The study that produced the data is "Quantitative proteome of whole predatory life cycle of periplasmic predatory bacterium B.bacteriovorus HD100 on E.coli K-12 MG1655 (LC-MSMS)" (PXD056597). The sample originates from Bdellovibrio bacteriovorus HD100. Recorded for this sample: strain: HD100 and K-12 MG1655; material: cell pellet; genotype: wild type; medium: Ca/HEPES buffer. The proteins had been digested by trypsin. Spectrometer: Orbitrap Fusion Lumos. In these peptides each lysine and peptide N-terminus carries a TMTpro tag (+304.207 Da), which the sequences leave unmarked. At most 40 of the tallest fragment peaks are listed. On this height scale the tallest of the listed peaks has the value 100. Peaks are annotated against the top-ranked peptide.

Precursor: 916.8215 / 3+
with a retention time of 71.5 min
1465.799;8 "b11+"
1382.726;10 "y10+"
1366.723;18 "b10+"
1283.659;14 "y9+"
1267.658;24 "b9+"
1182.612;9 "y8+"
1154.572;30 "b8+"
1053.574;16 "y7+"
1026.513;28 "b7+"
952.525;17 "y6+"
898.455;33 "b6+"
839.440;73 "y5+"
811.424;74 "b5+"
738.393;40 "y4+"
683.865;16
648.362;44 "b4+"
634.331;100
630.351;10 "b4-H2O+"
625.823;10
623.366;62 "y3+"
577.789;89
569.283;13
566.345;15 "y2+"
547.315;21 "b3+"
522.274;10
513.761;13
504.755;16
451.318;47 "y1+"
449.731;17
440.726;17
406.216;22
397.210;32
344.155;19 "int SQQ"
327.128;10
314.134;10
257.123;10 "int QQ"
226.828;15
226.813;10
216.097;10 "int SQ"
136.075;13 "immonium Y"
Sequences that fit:
1. GGQTYSQQLVVTETLTDGDK	confident
Chemical formula: C106[13C]14H196N26[15N]4O42
Precursor mass error: -1.7 ppm
Intensity explained: 62%
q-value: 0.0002
Protein: DNA topoisomerase (ATP-hydrolyzing) (top6A, Q6MJB7)
Protein positions: 151-170
Observed mass: 2747.443 Da